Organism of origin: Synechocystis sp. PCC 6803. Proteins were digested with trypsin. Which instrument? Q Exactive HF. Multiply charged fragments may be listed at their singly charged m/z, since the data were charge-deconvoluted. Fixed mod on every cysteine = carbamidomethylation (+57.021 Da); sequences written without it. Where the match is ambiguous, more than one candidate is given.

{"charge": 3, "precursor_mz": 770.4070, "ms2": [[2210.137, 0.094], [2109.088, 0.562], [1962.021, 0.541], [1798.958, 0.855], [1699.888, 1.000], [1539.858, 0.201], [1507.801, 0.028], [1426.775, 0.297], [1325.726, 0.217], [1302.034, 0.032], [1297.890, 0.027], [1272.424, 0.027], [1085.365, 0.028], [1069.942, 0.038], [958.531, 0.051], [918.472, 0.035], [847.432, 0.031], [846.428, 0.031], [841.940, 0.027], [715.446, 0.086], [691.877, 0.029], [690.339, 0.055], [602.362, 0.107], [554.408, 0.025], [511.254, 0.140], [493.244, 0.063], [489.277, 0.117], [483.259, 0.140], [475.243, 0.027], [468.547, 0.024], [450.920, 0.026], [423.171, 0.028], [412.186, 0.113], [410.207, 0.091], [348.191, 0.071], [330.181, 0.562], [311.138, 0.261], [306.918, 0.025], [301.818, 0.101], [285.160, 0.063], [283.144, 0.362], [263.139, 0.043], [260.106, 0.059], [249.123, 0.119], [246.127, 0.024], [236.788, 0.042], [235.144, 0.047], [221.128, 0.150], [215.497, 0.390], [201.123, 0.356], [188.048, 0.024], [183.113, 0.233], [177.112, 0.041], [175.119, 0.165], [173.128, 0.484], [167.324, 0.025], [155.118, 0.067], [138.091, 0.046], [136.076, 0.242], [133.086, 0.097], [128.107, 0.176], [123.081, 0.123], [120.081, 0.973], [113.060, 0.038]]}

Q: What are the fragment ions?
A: 175.119 y1, 489.277 y5, 602.362 y6, 715.446 y7, 958.531 y9, 1325.726 y12, 1426.775 y13, 1539.858 y14, 1699.888 y15, 1798.958 y16, 1962.021 y17, 2109.088 y18, 2210.137 y19, 201.123 b2, 348.191 b3, 511.254 b4, 841.940 y15-NH3^2+, 183.113 b2-H2O, 330.181 b3-H2O, 493.244 b4-H2O, 173.128 a2, 483.259 a4, 221.128 int. TF-CO, 235.144 int. YV-CO, 249.123 int. TF, 260.106 int. VC, 263.139 int. YV, 283.144 int. FY-CO, 311.138 int. FY, 410.207 int. FYV, 412.186 int. TFY, 423.171 int. YVC, 120.081 imm. F, 136.076 imm. Y

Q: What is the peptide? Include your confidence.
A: VTFYVCITPNRNEILTAAAR (prob. 99%)